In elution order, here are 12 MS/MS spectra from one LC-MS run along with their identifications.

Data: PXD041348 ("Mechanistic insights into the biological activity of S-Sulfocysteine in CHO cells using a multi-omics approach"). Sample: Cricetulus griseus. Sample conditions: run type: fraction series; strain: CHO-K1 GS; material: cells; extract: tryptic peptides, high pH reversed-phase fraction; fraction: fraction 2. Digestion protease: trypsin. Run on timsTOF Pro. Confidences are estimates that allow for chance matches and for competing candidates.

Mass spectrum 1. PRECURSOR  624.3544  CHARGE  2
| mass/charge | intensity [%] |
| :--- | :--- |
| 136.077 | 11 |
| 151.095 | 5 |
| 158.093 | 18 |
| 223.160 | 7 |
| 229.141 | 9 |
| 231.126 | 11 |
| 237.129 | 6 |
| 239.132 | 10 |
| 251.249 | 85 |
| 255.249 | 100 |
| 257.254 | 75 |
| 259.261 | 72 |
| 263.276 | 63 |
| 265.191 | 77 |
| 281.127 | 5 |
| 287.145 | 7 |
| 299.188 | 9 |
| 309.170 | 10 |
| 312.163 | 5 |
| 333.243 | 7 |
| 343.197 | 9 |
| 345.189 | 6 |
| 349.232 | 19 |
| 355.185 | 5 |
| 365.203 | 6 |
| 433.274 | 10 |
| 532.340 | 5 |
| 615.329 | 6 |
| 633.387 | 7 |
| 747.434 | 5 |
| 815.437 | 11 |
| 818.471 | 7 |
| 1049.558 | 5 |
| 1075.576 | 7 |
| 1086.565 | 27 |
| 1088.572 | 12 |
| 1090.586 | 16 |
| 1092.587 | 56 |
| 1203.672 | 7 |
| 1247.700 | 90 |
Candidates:
1) (tmtpro)-QVTNATPGR | very likely
Precursor mass error: -1.0 ppm
Fragment matches:
m/z 158.093: y1-17
m/z 312.163: y3-17
m/z 433.274: b1
m/z 532.340: b2
m/z 615.329: y6
m/z 633.387: b3
m/z 747.434: b4
m/z 815.437: y8
m/z 818.471: b5
m/z 1247.700: parent

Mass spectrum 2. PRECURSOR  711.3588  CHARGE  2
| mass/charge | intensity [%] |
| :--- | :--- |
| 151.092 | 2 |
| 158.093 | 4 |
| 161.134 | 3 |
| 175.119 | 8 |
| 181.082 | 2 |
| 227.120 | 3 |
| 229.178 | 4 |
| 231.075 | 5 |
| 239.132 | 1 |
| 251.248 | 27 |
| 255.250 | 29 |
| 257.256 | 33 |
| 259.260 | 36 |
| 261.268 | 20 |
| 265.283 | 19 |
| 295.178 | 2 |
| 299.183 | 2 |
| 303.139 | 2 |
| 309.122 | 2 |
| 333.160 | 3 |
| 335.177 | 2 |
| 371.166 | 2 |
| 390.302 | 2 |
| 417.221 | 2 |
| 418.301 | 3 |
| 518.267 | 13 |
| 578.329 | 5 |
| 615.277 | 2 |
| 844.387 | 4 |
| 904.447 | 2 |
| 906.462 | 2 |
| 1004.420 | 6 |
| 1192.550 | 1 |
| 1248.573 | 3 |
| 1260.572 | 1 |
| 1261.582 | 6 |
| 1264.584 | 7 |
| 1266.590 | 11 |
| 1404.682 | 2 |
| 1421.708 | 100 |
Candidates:
1) (tmtpro)-IC(cam)PNDTGGQR | very likely
Precursor mass error: -1.6 ppm
Fragment matches:
m/z 158.093: y1-17
m/z 175.119: y1
m/z 390.302: a1
m/z 417.221: y4
m/z 418.301: b1
m/z 518.267: y5
m/z 578.329: b2
m/z 615.277: y6-18
m/z 844.387: y8
m/z 904.447: b5
m/z 1004.420: y9
m/z 1421.708: parent

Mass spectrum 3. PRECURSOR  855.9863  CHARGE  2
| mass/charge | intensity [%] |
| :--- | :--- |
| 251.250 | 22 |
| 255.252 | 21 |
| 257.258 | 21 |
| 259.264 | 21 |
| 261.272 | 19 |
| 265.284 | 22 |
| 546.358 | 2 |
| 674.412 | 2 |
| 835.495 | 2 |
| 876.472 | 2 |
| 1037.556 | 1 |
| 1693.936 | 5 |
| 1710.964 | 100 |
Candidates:
1) (tmtpro)-QLQSDQQQK(tmtpro) | very likely
Precursor mass error: +1.3 ppm
Fragment matches:
m/z 546.358: b2
m/z 674.412: b3
m/z 835.495: y4
m/z 876.472: b5
m/z 1037.556: y6
m/z 1710.964: parent

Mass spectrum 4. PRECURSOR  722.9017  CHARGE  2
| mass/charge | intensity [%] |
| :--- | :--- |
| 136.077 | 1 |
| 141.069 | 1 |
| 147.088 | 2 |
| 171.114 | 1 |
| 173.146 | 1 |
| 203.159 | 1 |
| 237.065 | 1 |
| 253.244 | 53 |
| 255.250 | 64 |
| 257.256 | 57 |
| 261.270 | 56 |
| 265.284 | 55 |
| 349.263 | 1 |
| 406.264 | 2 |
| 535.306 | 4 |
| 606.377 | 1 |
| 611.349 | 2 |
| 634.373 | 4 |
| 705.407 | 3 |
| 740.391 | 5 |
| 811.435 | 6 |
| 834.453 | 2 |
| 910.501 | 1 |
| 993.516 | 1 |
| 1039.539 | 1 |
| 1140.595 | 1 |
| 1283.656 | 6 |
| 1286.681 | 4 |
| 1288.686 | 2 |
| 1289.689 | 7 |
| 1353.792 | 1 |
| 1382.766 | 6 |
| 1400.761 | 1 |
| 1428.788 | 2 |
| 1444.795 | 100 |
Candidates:
1) (tmtpro)-TEVAEC(cam)K(tmtpro) | very likely
Precursor mass error: -0.0 ppm
Fragment matches:
m/z 406.264: b1
m/z 535.306: b2
m/z 606.377: a3
m/z 611.349: y2
m/z 634.373: b3
m/z 705.407: b4
m/z 740.391: y3
m/z 811.435: y4
m/z 834.453: b5
m/z 910.501: y5
m/z 1039.539: y6
m/z 1444.795: parent

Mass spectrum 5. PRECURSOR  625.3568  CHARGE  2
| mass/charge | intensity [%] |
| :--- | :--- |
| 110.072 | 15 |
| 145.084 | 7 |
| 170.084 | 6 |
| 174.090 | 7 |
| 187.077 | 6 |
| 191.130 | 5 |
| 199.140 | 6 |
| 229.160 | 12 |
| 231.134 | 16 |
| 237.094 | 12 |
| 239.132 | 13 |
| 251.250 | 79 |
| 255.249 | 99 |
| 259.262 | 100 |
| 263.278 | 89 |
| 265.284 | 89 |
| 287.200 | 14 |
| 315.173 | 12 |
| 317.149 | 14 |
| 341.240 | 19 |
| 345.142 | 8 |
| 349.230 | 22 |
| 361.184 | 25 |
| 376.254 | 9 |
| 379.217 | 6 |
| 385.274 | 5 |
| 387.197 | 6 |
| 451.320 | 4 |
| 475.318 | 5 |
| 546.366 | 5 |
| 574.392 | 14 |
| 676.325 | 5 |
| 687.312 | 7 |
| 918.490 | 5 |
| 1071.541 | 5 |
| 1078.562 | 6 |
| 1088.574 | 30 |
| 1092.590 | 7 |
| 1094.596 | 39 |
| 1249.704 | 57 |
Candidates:
1) (tmtpro)-AVVVTDGER | very likely
Precursor mass error: -0.6 ppm
Fragment matches:
m/z 361.184: y3
m/z 376.254: b1
m/z 475.318: b2
m/z 574.392: b3
m/z 676.325: y6
m/z 1249.704: parent

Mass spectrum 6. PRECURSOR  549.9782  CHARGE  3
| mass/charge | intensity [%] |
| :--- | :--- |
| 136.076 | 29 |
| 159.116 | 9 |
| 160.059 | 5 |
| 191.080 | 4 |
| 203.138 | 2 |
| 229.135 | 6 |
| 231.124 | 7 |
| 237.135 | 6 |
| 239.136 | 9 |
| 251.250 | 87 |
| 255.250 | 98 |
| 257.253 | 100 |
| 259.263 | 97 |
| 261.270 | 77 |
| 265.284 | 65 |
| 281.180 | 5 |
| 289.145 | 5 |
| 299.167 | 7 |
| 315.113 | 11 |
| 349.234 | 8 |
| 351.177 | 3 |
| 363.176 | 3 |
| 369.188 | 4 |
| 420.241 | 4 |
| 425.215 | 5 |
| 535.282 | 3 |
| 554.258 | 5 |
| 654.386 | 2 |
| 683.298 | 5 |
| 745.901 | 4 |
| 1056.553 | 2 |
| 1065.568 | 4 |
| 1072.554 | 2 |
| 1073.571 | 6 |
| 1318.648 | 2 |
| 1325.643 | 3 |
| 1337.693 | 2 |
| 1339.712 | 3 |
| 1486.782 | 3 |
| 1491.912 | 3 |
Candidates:
1) (tmtpro)-DLK(tmtpro)EEYSR | very likely
Precursor mass error: +0.2 ppm
Fragment matches:
m/z 136.076: imm Y
m/z 420.241: b1
m/z 425.215: y3
m/z 554.258: y4
m/z 683.298: y5

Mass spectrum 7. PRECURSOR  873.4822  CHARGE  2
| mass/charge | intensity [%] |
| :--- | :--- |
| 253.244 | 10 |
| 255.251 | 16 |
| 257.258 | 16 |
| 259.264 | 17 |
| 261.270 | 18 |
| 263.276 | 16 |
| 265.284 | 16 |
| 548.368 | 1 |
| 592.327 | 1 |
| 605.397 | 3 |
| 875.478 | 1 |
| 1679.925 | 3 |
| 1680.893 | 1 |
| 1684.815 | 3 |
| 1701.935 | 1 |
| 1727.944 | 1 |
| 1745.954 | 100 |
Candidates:
1) (tmtpro)-GETPTSYTGPK(tmtpro) | very likely
Precursor mass error: +0.3 ppm
Fragment matches:
m/z 548.368: y2
m/z 592.327: b3
m/z 605.397: y3
m/z 1745.954: parent

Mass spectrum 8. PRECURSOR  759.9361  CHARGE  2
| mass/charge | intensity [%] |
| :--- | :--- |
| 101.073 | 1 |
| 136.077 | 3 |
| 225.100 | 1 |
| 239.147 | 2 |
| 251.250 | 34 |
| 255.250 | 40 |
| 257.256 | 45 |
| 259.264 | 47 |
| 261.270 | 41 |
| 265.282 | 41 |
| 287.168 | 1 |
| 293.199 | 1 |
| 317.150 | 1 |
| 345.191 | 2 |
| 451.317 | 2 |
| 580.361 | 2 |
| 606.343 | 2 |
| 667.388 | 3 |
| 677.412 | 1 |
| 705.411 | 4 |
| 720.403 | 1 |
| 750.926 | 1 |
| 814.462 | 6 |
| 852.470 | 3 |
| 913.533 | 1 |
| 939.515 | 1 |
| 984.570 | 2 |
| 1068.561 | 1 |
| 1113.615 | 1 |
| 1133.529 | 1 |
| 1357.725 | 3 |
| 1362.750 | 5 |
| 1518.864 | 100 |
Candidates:
1) (tmtpro)-TEAVFSEK(tmtpro) | very likely
Precursor mass error: -0.7 ppm
Fragment matches:
m/z 451.317: y1
m/z 580.361: y2
m/z 606.343: b3
m/z 667.388: y3
m/z 677.412: a4
m/z 705.411: b4
m/z 750.926: parent-18^2
m/z 814.462: y4
m/z 852.470: b5
m/z 913.533: y5
m/z 939.515: b6
m/z 984.570: y6
m/z 1068.561: b7
m/z 1113.615: y7
m/z 1518.864: parent

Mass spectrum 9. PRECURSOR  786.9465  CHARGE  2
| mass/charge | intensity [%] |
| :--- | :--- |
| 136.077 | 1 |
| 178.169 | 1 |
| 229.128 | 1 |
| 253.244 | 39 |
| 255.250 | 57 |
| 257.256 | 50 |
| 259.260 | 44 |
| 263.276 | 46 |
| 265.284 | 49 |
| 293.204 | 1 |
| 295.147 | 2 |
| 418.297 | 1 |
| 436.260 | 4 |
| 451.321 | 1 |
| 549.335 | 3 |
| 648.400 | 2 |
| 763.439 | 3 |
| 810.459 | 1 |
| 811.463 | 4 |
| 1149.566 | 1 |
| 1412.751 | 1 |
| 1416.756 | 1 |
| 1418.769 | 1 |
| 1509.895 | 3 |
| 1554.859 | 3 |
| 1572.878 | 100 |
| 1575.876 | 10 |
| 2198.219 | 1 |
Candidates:
1) (tmtpro)-MLVDTEEK(tmtpro) | very likely
Precursor mass error: +3.7 ppm
Fragment matches:
m/z 436.260: b1
m/z 451.321: y1
m/z 549.335: b2
m/z 648.400: b3
m/z 763.439: b4
m/z 810.459: y4
m/z 1572.878: parent

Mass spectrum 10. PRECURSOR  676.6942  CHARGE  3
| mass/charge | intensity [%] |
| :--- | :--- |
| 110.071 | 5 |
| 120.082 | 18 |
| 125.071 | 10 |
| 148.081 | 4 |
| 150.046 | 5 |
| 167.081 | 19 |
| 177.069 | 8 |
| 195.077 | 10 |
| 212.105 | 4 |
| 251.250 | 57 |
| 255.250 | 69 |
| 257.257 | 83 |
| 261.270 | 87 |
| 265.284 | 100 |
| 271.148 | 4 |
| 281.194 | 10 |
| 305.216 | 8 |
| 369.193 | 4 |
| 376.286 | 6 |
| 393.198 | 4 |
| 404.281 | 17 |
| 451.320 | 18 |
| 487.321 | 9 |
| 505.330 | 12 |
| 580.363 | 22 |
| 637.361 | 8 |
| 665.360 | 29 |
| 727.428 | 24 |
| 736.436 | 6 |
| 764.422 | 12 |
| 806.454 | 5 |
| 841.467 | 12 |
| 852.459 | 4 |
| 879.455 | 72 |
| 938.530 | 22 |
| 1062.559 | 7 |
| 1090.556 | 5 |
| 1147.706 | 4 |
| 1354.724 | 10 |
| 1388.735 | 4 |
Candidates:
1) (tmtpro)-VTC(cam)VDPNPNFEK(tmtpro) | near certain
Precursor mass error: -1.7 ppm
Fragment matches:
m/z 120.082: imm F
m/z 305.216: whole tag
m/z 376.286: a1
m/z 404.281: b1
m/z 451.320: y1
m/z 487.321: b2-18
m/z 505.330: b2
m/z 580.363: y2
m/z 637.361: a3
m/z 665.360: b3
m/z 727.428: y3
m/z 736.436: a4
m/z 764.422: b4
m/z 841.467: y4
m/z 879.455: b5
m/z 938.530: y5
m/z 1062.559: a7
m/z 1090.556: b7

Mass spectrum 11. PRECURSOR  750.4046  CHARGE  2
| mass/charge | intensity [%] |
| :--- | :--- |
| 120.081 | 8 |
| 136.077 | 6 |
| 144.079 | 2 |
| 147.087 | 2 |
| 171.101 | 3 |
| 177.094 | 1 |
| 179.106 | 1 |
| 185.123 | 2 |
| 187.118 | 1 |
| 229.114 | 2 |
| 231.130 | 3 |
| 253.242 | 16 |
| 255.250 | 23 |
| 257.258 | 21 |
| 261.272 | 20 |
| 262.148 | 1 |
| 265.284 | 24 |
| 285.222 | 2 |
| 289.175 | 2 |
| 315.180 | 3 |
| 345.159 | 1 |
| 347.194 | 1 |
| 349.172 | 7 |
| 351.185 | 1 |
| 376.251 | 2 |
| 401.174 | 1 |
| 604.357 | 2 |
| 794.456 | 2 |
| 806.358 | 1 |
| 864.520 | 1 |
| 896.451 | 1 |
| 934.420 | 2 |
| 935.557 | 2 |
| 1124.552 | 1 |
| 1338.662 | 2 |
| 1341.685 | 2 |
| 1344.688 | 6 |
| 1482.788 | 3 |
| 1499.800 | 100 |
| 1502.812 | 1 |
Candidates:
1) (tmtpro)-AVEFLASSESR | very likely
Precursor mass error: -0.4 ppm
Fragment matches:
m/z 120.081: imm F
m/z 262.148: y2
m/z 376.251: b1
m/z 604.357: b3
m/z 864.520: b5
m/z 896.451: y8
m/z 935.557: b6
m/z 1124.552: y10
m/z 1499.800: parent

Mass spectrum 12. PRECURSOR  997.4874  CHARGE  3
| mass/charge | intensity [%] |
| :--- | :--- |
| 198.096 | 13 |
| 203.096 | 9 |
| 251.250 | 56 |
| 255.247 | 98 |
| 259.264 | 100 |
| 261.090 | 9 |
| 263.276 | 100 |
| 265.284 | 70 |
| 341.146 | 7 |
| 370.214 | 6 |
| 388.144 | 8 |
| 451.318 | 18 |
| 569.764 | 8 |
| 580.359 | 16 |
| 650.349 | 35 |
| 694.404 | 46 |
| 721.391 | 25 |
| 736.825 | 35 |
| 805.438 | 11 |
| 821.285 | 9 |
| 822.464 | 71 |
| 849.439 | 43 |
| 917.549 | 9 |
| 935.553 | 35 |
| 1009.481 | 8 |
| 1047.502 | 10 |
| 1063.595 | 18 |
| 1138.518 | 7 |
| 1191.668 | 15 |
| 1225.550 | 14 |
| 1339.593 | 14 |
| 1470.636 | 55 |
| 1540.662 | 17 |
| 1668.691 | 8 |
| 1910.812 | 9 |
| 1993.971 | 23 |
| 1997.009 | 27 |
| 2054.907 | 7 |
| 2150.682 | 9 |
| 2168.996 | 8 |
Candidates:
1) (tmtpro)-DMVAQC(cam)ESNMSELQQLQNEK(tmtpro) | near certain
Precursor mass error: -1.2 ppm
Fragment matches:
m/z 451.318: y1
m/z 580.359: y2
m/z 650.349: b3
m/z 694.404: y3
m/z 721.391: b4
m/z 805.438: y4-17
m/z 822.464: y4
m/z 849.439: b5
m/z 917.549: y5-18
m/z 935.553: y5
m/z 1009.481: b6
m/z 1063.595: y6
m/z 1138.518: b7
m/z 1191.668: y7
m/z 1225.550: b8
m/z 1339.593: b9
m/z 1470.636: b10
m/z 1540.662: b11-17
m/z 1668.691: b12-18
m/z 1910.812: b14-17
m/z 2168.996: b16